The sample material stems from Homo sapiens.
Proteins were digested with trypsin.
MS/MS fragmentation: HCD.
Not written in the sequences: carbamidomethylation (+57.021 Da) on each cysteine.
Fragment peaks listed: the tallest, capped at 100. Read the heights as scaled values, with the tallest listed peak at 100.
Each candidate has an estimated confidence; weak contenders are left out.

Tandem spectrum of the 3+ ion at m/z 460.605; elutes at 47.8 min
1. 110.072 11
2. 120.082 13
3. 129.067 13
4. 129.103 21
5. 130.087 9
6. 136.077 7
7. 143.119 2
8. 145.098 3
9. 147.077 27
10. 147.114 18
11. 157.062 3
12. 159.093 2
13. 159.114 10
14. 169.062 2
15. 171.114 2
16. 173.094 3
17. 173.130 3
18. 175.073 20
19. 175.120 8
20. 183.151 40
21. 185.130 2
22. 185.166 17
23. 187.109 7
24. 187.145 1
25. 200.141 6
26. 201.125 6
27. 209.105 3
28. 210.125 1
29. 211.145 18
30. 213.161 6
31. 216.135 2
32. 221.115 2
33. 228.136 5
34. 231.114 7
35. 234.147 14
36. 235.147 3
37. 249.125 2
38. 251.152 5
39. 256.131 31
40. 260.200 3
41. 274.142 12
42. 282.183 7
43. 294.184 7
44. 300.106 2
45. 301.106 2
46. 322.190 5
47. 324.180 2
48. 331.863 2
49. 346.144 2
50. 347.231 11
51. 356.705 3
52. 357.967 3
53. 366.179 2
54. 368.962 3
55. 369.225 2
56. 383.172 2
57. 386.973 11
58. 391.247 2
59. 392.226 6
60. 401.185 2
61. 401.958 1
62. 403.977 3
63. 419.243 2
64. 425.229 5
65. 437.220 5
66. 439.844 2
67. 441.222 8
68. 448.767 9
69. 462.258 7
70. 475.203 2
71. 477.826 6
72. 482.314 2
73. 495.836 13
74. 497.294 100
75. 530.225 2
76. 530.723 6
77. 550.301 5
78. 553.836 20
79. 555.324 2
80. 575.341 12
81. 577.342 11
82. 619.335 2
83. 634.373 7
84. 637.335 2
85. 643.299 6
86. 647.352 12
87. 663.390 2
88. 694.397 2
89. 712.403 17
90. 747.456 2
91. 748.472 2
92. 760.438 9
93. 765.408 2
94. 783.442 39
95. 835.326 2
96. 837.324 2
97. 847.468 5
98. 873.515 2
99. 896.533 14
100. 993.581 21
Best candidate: SSVLPIAHLN(deam)ISK
Estimated confidence: 0.99
Other possibilities: none
Modified residues: deamidation on N10
Calculated mass: 1378.7820 Da
Bonds covered: 11 of 12
Species: Homo sapiens
Order not fixed by the main ion series: none
Marked peaks: 147.114 = y1; 234.147 = y2; 347.231 = y3; 462.258 = y4; 575.341 = y5; 712.403 = y6; 356.705 = y6++; 783.442 = y7; 392.226 = y7++; 896.533 = y8; 448.767 = y8++; 993.581 = y9; 497.294 = y9++; 553.836 = y10++; 175.073 = b2; 274.142 = b3; 129.103 = y1-H2O; 130.087 = y1-NH3; 216.135 = y2-H2O; 694.397 = y6-H2O; 157.062 = b2-H2O; 256.131 = b3-H2O; 147.077 = a2; 159.114 = int SV-CO; 173.130 = int IS-CO; 183.151 = int LP-CO; 185.130 = int IA; 185.166 = int VL-CO; 187.109 = int SV; 201.125 = int IS; 209.105 = int AH; 211.145 = int LP; 213.161 = int VL; 251.152 = int HL; 282.183 = int PIA; 322.190 = int IAH; 366.179 = int HLN(deam); 419.243 = int PIAH; 437.220 = int AHLN(deam); 647.352 = int PIAHLN(deam); 110.072 = imm H